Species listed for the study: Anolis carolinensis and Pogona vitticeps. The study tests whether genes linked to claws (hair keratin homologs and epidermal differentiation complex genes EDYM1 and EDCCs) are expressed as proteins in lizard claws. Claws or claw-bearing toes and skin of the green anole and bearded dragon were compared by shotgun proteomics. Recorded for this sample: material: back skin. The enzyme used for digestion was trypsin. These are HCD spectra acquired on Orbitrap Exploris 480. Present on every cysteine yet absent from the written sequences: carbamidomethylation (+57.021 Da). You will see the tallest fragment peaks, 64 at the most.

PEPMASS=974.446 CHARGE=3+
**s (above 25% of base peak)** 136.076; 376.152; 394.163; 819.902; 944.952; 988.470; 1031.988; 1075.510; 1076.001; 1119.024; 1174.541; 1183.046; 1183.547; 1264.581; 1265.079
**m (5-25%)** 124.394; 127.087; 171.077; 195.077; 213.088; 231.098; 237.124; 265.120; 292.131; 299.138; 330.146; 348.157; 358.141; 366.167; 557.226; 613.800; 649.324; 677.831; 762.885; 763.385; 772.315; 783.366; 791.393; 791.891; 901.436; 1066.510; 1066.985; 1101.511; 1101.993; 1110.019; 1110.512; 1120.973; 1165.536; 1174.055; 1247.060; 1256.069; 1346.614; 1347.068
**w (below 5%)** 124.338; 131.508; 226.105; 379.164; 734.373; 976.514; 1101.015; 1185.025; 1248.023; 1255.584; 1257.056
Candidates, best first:
1. [Acetyl]-STYYQSSSSSYGGGLGAGSGGGSYRVSSGR - 99%
Modified residues: acetylation on the N-terminus | Bond coverage: 16 of 29 | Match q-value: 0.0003 | Protein's organism: Pogona vitticeps | Order taken from the database: S1-T2, G18-R30
Explained peaks:
* 136.076 = Y immonium
* 1119.024 = y25(2+)
* 1183.547 = y26(2+)+i
* 1265.079 = y27(2+)+i
* 394.163 = b3
* 1183.046 = y26(2+)
* 1075.510 = y24(2+)
* 1031.988 = y23(2+)
* 988.470 = y22(2+)
* 1264.581 = y27(2+)
* 819.902 = y19(2+)
* 376.152 = b3-H2O
* 1174.541 = y26-NH3(2+)
* 944.952 = y21(2+)
* 213.088 = b2-H2O
* 557.226 = b4
* 901.436 = y20(2+)
* 366.167 = a3
* 677.831 = y15(2+)
* 1110.512 = y25-NH3(2+)
* 237.124 = internal TY-CO
* 292.131 = internal YQ
* 1110.019 = y25-H2O(2+)
* 1256.069 = y27-NH3(2+)
* 613.800 = y13(2+)
* 791.891 = y18(2+)+i
* 772.315 = b6
* 763.385 = y17(2+)+i
* 791.393 = y18(2+)
* 231.098 = b2
* 649.324 = y14(2+)
* 265.120 = internal TY
* 762.885 = y17(2+)
* 1066.985 = y24-NH3(2+)
* 734.373 = y16(2+)
* 379.164 = internal YQS
* 1255.584 = y27-H2O(2+)